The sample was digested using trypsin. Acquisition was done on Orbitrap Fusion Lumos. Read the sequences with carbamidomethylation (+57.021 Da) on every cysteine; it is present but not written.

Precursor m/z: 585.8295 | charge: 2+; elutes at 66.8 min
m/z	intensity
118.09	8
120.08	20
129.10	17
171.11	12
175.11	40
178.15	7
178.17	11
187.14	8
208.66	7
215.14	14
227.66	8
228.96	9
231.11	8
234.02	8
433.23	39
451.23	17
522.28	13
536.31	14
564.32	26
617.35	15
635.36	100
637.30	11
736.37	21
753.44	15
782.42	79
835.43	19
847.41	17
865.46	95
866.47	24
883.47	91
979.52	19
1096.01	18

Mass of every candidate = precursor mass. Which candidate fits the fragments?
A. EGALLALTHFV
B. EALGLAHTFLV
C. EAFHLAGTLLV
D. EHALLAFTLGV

D: EHALLAFTLGV. Count the b and y ions that match: 1 for A, 1 for B, 1 for C and 8 for D.

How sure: firm
Marked peaks:
118.09	y1
120.08	F immonium
171.11	internal LG
175.11	y2
433.23	b8-18^2
451.23	b4
536.31	y5
564.32	b5
617.35	b6-18
635.36	b6
782.42	b7
865.46	b8-18
883.47	b8